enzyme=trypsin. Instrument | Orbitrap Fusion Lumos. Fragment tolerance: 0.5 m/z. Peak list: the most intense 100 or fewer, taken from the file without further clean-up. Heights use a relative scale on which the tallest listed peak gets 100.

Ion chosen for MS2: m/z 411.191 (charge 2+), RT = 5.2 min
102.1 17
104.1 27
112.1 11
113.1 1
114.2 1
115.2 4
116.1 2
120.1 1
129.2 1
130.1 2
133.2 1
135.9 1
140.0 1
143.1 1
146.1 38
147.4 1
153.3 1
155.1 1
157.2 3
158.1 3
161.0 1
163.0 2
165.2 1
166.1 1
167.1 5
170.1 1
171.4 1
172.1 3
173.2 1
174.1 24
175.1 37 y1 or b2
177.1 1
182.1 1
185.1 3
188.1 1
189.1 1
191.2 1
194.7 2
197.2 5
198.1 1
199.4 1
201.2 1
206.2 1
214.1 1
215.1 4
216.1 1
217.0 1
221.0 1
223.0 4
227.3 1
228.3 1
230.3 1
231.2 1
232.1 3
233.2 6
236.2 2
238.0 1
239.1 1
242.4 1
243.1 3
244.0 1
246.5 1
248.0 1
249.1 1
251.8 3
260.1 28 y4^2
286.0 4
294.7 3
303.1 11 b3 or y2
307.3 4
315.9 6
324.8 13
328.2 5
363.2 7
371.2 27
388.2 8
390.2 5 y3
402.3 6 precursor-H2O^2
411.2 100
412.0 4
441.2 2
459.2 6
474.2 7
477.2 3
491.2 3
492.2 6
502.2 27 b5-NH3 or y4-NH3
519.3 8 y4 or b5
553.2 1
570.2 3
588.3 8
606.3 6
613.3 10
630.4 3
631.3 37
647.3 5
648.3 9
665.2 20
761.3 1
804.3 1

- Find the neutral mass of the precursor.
  820.367 Da, i.e. (m/z − 1.00728) × 2.

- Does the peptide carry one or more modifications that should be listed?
  The answer is no.

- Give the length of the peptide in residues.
  It contains 7 residues.

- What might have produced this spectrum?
  SSQESQR (prob. 0.90)

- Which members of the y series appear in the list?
  y3 and y4.

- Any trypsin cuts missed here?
  The peptide contains none.

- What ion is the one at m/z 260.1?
  m/z 260.1: y4^2, the last 4 residues (ESQR), charge 2+.